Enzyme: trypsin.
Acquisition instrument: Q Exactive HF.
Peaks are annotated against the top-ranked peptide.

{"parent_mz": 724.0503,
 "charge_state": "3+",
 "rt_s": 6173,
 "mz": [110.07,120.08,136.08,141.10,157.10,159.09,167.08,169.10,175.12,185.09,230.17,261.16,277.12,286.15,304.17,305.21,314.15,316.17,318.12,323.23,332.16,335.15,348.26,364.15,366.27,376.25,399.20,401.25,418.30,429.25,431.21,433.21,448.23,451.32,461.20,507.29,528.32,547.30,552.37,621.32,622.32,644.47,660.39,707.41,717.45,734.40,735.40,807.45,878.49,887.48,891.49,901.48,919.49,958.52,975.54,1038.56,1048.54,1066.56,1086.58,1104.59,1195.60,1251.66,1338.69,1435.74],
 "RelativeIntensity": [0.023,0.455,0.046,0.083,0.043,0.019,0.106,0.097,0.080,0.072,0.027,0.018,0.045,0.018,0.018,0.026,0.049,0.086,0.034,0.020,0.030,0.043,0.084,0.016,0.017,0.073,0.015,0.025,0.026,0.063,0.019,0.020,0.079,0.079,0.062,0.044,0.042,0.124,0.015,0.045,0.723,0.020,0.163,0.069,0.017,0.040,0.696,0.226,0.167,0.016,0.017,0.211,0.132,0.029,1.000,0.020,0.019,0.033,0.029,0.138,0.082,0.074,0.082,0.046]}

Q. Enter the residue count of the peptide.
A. 16 residues in total.

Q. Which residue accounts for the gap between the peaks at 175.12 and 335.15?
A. Difference 160.03, in line with cysteine (C) with carbamidomethylation (residue mass 160.03).

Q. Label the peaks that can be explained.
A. y1 +R = 175.12, y2 +C[+57.0215] = 335.15, y3 +L = 448.23, y4 +V = 547.30, y5 +L = 660.39, y6 +F = 807.45, y7 +A = 878.49, y8 +P = 975.54, y9 +E = 1104.59, y10 +F = 1251.66, y11 +S = 1338.69, y12 +P = 1435.74, b1 +[+304.2071]-A = 376.25, b2 +M = 507.29, b3 +D = 622.32, b4 +L = 735.40, b6 +PS = 919.49, b7 +F = 1066.56, b8 +E = 1195.60, y2-NH3 = 318.12, y3-NH3 = 431.21, y8-NH3 = 958.52, y9-H2O = 1086.58, b6-H2O = 901.48, b7-H2O = 1048.54, a1 = 348.26, a4 = 707.41, a6 = 891.49, a7 = 1038.56, int(PA-CO) = 141.10, int(PS-CO) = 157.10, int(PS-H2O) = 167.08, int(PA) = 169.10, int(PS) = 185.09, int(FL) = 261.16, int(FE) = 277.12, int(PSF-H2O) = 314.15, int(PAF) = 316.17, int(PSF) = 332.16, int(SFE) = 364.15, int(PAFL) = 429.25, int(PSFE) = 461.20, int(PAFLV) = 528.32, imm F = 120.08, whole tag = 305.21

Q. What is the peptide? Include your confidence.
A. [+304.2071]-AMDLPSFEPAFLVLC[+57.0215]R (confidence 99%)